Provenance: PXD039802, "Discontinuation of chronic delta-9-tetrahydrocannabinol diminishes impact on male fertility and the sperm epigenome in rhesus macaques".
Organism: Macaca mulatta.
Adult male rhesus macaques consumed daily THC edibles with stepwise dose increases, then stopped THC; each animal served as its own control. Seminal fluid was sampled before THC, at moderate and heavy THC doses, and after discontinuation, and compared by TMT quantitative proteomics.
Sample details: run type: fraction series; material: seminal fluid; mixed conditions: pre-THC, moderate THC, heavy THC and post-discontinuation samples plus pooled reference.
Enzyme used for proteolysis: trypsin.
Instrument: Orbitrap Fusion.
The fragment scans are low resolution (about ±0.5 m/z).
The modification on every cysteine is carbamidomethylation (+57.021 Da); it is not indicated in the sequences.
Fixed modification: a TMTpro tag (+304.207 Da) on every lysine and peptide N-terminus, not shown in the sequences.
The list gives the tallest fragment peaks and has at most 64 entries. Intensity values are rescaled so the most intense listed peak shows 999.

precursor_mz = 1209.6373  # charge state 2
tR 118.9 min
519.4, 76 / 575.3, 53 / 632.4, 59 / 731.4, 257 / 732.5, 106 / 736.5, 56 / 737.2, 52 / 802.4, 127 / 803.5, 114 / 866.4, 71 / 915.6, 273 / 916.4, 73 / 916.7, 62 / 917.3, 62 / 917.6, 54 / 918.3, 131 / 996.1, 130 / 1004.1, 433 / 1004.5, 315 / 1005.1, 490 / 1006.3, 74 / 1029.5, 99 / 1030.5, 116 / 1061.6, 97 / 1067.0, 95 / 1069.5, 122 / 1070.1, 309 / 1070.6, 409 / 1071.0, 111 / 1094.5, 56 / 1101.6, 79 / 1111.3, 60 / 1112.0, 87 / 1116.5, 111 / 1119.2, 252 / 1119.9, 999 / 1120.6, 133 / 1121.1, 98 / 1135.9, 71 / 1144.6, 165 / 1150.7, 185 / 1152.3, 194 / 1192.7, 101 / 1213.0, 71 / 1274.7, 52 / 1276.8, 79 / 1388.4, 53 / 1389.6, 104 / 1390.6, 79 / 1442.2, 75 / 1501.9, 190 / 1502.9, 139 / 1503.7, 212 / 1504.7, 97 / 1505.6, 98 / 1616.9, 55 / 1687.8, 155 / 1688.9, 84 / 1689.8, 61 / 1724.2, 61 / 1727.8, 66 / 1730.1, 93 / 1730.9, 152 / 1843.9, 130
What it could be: {"VDIVAINDPFIDLNYMVY": "99%"}
PTMs: only the fixed ones
Formula: C107[13C]7H173N21[15N]2O32S
Monoisotopic mass: 2417.2513 Da
Precursor mass error: +3.6 ppm
Intensity explained: 29%
Bond coverage: 10 of 17
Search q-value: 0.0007
Precursor neutral mass: 2417.260 Da
Annotation: y4 = 575.3, y8 = 1030.5, y10 = 1274.7, y11 = 1389.6, y12 = 1503.7, y14 = 1687.8, b2 = 519.4, b3 = 632.4, b4 = 731.4, b6 = 915.6, b7 = 1029.5, b8 = 1144.6, b11 = 1501.9, b13 = 1730.1, b14 = 1843.9, y6 or b5 = 802.4, b4 M+1 = 732.5, y11 M+1 = 1390.6, b11 M+1 = 1502.9, y12 M+1 = 1504.7, y14 M+1 = 1688.9